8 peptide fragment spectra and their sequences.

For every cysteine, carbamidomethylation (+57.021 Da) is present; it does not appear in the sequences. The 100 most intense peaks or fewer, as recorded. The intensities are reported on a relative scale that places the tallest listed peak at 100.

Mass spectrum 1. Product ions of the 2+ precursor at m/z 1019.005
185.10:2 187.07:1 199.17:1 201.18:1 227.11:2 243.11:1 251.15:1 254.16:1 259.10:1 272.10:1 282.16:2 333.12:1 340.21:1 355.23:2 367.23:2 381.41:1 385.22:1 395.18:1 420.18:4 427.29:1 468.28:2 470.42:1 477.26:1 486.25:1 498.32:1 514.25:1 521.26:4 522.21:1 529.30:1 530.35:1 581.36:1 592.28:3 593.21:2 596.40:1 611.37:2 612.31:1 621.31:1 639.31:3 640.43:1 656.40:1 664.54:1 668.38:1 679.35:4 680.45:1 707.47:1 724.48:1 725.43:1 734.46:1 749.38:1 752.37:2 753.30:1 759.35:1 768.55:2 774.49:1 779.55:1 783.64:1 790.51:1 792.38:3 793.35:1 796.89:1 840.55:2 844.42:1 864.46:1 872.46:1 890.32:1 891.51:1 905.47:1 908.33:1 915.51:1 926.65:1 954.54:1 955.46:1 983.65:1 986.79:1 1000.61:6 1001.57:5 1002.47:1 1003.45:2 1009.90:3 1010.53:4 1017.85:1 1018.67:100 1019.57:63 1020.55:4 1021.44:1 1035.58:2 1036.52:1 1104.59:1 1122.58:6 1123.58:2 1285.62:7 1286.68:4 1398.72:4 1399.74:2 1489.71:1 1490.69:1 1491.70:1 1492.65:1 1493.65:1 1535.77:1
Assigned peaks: 185.10 is y1 | 355.23 is y3 | 468.28 is y4 | 596.40 is y5 | 790.51 is y7 | 891.51 is y8 | 1035.58 is y10 | 1122.58 is y11 | 1285.62 is y12 | 1398.72 is y13 | 1535.77 is y14 | 768.55 is y14^2+ | 796.89 is y15^2+ | 840.55 is y16^2+ | 954.54 is y18^2+ | 259.10 is b2 | 639.31 is b6 | 752.37 is b7 | 915.51 is b8 | 1104.59 is y11-18 | 340.21 is b3-18 | 621.31 is b6-18 | 611.37 is a6 | 1009.90 is precursor-18^2+ | 640.43 is b6 isotope | 753.30 is b7 isotope | 1036.52 is y10 isotope | 1123.58 is y11 isotope | 1399.74 is y13 isotope
Interpretation: EEVSGHLYSGSTGHQIGLR(+10.01)
Chance of being right: 99%

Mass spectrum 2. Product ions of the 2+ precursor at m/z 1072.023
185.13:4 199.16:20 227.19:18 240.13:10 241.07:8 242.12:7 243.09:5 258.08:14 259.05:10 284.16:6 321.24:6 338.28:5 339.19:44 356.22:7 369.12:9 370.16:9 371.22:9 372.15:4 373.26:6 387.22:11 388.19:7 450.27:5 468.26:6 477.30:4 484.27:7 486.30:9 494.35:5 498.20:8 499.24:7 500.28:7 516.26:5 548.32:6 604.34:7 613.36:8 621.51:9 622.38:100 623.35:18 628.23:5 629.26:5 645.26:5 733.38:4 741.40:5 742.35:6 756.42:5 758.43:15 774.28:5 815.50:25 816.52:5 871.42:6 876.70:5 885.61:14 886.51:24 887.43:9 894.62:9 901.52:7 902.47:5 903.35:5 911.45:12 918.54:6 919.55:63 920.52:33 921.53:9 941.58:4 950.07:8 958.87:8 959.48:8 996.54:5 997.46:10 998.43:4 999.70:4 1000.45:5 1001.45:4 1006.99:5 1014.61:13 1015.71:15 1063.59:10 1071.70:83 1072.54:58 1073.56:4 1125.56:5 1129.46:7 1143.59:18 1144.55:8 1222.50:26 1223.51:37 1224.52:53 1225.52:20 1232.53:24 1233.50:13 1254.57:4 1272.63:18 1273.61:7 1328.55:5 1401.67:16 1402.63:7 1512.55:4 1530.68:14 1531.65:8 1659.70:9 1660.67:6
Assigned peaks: 242.12 is y2 | 339.19 is y3 | 468.26 is y4 | 622.38 is y6 | 758.43 is y7 | 815.50 is y8 | 886.51 is y9 | 1014.61 is y10 | 1143.59 is y11 | 1272.63 is y12 | 1401.67 is y13 | 1530.68 is y14 | 1659.70 is y15 | 894.62 is y16^2+ | 958.87 is y17^2+ | 1015.71 is y18^2+ | 227.19 is b2 | 356.22 is b3 | 484.27 is b4 | 613.36 is b5 | 742.35 is b6 | 871.42 is b7 | 1000.45 is b8 | 1129.46 is b9 | 1328.55 is b11 | 321.24 is y3-18 | 450.27 is y4-18 | 604.34 is y6-18 | 741.40 is y7-17 | 996.54 is y10-18 | 997.46 is y10-17 | 1125.56 is y11-18 | 1254.57 is y12-18 | 885.61 is y16-18^2+ | 950.07 is y17-18^2+ | 338.28 is b3-18 | 199.16 is a2 | 623.35 is y6 isotope | 816.52 is y8 isotope | 887.43 is y9 isotope | 998.43 is y10-17 isotope | 1144.55 is y11 isotope | 1273.61 is y12 isotope | 1402.63 is y13 isotope | 1531.65 is y14 isotope | 1660.67 is y15 isotope
Interpretation: ILEQEEEEEQAGK(+8.01)PGEPSK(+8.01)
Chance of being right: 99%

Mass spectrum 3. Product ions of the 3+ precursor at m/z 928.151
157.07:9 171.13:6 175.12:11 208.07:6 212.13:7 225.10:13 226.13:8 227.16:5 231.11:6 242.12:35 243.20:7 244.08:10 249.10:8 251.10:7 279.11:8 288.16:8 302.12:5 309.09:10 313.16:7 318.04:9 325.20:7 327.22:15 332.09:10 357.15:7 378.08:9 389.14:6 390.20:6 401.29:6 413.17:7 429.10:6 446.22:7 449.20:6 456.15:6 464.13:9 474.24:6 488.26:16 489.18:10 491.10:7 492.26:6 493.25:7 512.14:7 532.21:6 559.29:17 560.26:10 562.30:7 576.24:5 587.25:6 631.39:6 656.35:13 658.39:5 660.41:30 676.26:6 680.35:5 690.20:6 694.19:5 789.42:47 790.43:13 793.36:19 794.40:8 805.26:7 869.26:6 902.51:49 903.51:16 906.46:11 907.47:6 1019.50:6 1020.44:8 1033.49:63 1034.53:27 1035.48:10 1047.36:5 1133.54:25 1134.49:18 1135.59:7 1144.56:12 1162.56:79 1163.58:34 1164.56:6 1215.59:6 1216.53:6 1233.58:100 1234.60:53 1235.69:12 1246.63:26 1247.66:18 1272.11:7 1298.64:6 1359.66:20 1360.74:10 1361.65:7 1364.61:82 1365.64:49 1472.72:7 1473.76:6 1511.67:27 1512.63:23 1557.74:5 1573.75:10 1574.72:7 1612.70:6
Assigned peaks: 212.13 is y2 | 325.20 is y3 | 656.35 is y6 | 793.36 is y7 | 906.46 is y8 | 1019.50 is y9 | 1133.54 is y10 | 1246.63 is y11 | 1359.66 is y12 | 680.35 is y12^2+ | 1472.72 is y13 | 1573.75 is y14 | 242.12 is b2 | 313.16 is b3 | 157.07 is b3^2+ | 690.20 is b6 | 225.10 is b2-17 | 794.40 is y7 isotope | 907.47 is y8 isotope | 1134.49 is y10 isotope | 1247.66 is y11 isotope | 1360.74 is y12 isotope | 1473.76 is y13 isotope | 1574.72 is y14 isotope
Interpretation: LQADDFLQDYTLLINILHSEDLGK(+8.01)
Chance of being right: 99%

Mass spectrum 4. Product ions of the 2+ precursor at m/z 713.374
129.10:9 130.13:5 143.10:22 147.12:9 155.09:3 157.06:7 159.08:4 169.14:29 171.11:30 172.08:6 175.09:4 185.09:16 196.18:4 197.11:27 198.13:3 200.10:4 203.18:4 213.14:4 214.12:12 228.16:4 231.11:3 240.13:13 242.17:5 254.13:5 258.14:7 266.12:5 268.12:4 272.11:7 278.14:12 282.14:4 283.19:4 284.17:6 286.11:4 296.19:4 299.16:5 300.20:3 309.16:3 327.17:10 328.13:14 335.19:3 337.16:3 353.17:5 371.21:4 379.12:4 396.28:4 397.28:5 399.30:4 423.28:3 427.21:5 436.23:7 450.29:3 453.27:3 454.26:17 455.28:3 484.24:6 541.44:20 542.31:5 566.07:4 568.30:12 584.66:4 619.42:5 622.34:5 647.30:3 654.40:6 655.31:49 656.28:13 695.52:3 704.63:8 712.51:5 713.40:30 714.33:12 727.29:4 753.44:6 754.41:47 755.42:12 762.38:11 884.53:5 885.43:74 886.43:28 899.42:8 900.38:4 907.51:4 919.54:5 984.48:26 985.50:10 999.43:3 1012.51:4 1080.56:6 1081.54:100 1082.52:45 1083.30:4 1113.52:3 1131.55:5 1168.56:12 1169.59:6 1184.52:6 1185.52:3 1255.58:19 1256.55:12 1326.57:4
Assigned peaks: 185.09 is y1 | 286.11 is y2 | 454.26 is y4 | 568.30 is y5 | 655.31 is y6 | 754.41 is y7 | 885.43 is y8 | 984.48 is y9 | 1081.54 is y10 | 1168.56 is y11 | 1255.58 is y12 | 1326.57 is y13 | 171.11 is b2 | 258.14 is b3 | 268.12 is y2-18 | 436.23 is y4-18 | 240.13 is b3-18 | 327.17 is b4-18 | 328.13 is b4-17 | 654.40 is b7-18 | 753.44 is b8-18 | 143.10 is a2 | 541.44 is y10^2+ or b6 | 704.63 is precursor-18^2+ | 455.28 is y4 isotope | 656.28 is y6 isotope | 755.42 is y7 isotope | 886.43 is y8 isotope | 985.50 is y9 isotope | 1082.52 is y10 isotope | 1169.59 is y11 isotope | 1256.55 is y12 isotope
Interpretation: VASSPVMVSNPATR(+10.01)
Chance of being right: 99%

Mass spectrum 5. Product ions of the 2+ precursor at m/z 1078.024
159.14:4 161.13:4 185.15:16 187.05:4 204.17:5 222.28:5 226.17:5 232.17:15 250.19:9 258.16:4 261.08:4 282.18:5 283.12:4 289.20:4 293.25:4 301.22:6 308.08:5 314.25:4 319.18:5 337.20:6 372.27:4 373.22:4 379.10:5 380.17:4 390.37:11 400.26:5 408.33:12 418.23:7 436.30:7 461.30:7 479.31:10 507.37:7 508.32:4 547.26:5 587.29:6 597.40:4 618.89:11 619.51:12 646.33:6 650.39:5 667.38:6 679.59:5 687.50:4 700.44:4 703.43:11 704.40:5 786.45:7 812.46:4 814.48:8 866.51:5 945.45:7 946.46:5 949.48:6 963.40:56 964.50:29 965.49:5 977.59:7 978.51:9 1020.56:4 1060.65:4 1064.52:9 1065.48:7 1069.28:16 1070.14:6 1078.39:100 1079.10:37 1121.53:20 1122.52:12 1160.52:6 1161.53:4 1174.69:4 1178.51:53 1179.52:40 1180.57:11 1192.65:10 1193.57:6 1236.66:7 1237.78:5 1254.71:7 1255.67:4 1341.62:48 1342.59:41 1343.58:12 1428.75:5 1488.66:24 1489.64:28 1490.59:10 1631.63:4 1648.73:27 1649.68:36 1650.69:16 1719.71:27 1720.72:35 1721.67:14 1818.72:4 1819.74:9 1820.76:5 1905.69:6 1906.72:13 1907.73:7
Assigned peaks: 185.15 is y1 | 314.25 is y2 | 461.30 is y3 | 646.33 is y5 | 703.43 is y6 | 866.51 is y7 | 963.40 is y8 | 1064.52 is y9 | 1121.53 is y10 | 1178.51 is y11 | 1341.62 is y12 | 1488.66 is y13 | 1648.73 is y14 | 1719.71 is y15 | 1818.72 is y16 | 1905.69 is y17 | 250.19 is b2 | 337.20 is b3 | 436.30 is b4 | 507.37 is b5 | 667.38 is b6 | 814.48 is b7 | 977.59 is b8 | 1192.65 is b11 | 945.45 is y8-18 | 1160.52 is y11-18 | 1631.63 is y14-17 | 232.17 is b2-18 | 319.18 is b3-18 | 418.23 is b4-18 | 650.39 is b6-17 | 1174.69 is b11-18 | 222.28 is a2 | 408.33 is a4 | 479.31 is a5 | 786.45 is a7 | 949.48 is a8 | 1069.28 is precursor-18^2+ | 704.40 is y6 isotope | 964.50 is y8 isotope | 1065.48 is y9 isotope | 1122.52 is y10 isotope | 1179.52 is y11 isotope | 1193.57 is b11 isotope | 1342.59 is y12 isotope | 1489.64 is y13 isotope | 1720.72 is y15 isotope
Interpretation: K(+8.01)LSVACFYGGTPYGGQFER(+10.01)
Chance of being right: 99%

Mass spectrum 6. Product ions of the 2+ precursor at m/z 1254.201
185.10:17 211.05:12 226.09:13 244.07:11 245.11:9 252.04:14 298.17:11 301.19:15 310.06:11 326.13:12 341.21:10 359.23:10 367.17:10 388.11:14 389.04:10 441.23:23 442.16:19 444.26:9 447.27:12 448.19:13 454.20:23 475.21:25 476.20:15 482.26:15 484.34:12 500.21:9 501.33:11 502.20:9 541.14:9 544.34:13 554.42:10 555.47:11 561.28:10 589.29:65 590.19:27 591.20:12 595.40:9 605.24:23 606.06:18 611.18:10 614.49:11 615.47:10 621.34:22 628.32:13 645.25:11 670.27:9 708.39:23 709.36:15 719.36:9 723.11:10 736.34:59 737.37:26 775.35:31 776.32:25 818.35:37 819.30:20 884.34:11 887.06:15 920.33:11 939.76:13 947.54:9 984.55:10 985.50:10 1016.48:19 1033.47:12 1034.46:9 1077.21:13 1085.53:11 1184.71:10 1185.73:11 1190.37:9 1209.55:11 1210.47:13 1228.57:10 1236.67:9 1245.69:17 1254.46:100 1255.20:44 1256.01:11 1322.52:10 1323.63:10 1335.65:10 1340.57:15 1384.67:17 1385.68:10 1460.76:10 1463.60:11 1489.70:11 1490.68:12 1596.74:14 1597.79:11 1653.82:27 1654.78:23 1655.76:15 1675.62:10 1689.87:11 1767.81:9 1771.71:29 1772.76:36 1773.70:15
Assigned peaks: 484.34 is y4 | 621.34 is y5 | 984.55 is y8 | 1184.71 is y10 | 1384.67 is y12 | 1596.74 is y14 | 1653.82 is y15 | 185.10 is b2 | 298.17 is b3 | 500.21 is b5 | 1210.47 is b12 | 1323.63 is b13 | 482.26 is b5-18 | 595.40 is b6-18 | 1385.68 is y12 isotope | 1597.79 is y14 isotope | 1654.78 is y15 isotope
Interpretation: ALLDSLQLGPDSLTVHLIHEVTK(+8.01)
Chance of being right: 98%

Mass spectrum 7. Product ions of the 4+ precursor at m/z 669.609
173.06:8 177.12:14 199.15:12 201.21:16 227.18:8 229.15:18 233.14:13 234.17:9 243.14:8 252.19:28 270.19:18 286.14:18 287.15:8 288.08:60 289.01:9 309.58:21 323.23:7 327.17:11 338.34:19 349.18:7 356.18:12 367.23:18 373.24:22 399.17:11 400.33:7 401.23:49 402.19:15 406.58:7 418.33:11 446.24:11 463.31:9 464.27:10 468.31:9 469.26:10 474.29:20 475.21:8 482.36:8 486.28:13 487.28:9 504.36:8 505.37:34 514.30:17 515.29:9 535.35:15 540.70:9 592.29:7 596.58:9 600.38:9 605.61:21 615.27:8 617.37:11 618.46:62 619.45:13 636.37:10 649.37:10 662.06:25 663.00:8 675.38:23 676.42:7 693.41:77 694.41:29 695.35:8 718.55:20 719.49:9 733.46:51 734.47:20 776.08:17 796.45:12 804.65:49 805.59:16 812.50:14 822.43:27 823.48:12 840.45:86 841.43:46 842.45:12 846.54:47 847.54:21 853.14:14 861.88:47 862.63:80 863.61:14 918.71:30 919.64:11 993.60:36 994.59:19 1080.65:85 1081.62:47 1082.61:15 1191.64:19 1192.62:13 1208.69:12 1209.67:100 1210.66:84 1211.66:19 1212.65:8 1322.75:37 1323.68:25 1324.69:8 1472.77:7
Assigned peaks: 252.19 is y2 | 418.33 is y3 | 505.37 is y4 | 618.46 is y5 | 733.46 is y6 | 846.54 is y7 | 993.60 is y8 | 1080.65 is y9 | 1209.67 is y10 | 1322.75 is y11 | 718.55 is y12^2+ | 776.08 is y13^2+ | 804.65 is y14^2+ | 861.88 is y15^2+ | 918.71 is y16^2+ | 367.23 is b3 | 464.27 is b4 | 535.35 is b5 | 636.37 is b6 | 693.41 is b7 | 840.45 is b8 | 600.38 is y5-18 | 1191.64 is y10-18 | 853.14 is y15-18^2+ | 349.18 is b3-18 | 446.24 is b4-18 | 675.38 is b7-18 | 822.43 is b8-18 | 812.50 is a8 | 662.06 is y11^2+ or y17^3+ | 619.45 is y5 isotope | 694.41 is b7 isotope | 734.47 is y6 isotope | 841.43 is b8 isotope | 847.54 is y7 isotope | 994.59 is y8 isotope | 1081.62 is y9 isotope | 1210.66 is y10 isotope | 1323.68 is y11 isotope
Interpretation: K(+8.01)TEPATGFIDGDLIESFLDISR(+10.01)PK(+8.01)
Chance of being right: 99%

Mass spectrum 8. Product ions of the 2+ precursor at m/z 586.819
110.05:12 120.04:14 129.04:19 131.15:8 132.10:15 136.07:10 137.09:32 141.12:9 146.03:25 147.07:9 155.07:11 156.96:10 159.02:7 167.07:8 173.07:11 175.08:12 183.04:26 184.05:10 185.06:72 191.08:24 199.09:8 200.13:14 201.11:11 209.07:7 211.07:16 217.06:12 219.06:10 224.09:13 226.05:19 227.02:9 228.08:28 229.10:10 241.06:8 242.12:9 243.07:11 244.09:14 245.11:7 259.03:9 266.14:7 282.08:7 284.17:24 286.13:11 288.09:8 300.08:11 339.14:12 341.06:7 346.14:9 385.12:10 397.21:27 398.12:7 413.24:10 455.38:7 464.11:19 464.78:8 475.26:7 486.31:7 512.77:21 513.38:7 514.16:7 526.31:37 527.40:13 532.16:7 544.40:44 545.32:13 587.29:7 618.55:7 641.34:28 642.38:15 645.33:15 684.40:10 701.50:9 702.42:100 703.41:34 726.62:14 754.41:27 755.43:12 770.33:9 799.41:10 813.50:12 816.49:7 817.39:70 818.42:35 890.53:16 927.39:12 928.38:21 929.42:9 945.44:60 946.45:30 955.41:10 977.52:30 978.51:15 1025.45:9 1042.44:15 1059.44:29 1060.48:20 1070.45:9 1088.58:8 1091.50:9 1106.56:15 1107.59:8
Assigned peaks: 185.06 is y1 | 284.17 is y2 | 397.21 is y3 | 544.40 is y4 | 645.33 is y5 | 702.42 is y6 | 817.39 is y7 | 945.44 is y8 | 1059.44 is y9 | 228.08 is b2 | 167.07 is y1-18 | 266.14 is y2-18 | 526.31 is y4-18 | 684.40 is y6-18 | 799.41 is y7-18 | 927.39 is y8-18 | 928.38 is y8-17 | 1042.44 is y9-17 | 211.07 is b2-17 | 339.14 is b3-17 | 200.13 is a2 | 120.04 is Imm-F | 398.12 is y3 isotope | 527.40 is y4-18 isotope | 545.32 is y4 isotope | 703.41 is y6 isotope | 818.42 is y7 isotope | 929.42 is y8-17 isotope | 946.45 is y8 isotope | 1060.48 is y9 isotope
Interpretation: INQDGTFLVR(+10.01)
Chance of being right: 99%

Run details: Derived from Homo sapiens. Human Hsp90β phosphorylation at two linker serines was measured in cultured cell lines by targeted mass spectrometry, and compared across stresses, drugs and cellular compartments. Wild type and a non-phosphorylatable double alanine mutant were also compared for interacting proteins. Run on Orbitrap Fusion. Expect fragment mass errors of up to 0.5 m/z.